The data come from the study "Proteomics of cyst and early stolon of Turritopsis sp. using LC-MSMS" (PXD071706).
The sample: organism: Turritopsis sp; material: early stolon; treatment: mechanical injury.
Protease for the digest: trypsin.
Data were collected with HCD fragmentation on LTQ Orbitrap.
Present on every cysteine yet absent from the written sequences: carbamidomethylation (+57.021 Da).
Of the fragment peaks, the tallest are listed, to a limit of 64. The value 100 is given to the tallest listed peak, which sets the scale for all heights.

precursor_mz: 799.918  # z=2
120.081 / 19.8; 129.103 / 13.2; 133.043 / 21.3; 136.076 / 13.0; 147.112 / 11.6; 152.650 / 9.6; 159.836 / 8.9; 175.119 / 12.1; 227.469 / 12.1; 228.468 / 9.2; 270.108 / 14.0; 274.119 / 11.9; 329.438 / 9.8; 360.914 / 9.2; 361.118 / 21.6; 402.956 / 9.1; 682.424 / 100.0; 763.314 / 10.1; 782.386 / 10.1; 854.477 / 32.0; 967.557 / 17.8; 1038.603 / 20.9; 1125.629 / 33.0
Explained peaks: {"y1 +R": 175.119, "y6": 682.424, "y8 +GD": 854.477, "y9 +I": 967.557, "y10 +A": 1038.603, "y11 +S": 1125.629, "b3 +AEC": 361.118, "internal GDP": 270.108, "imm(C(cam))": 133.043}
Proposed sequence: AECLSAIGDPSPLIR (0.99)
Modified residues: only the fixed ones
Monoisotopic mass: 1597.8134 Da
Share of listed intensity explained: 63%
Cleavages seen: 7 of 14
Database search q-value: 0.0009
Precursor neutral mass: 1597.821 Da
Residues whose order the peaks leave open: A1-C3, G8-D9, P10-I14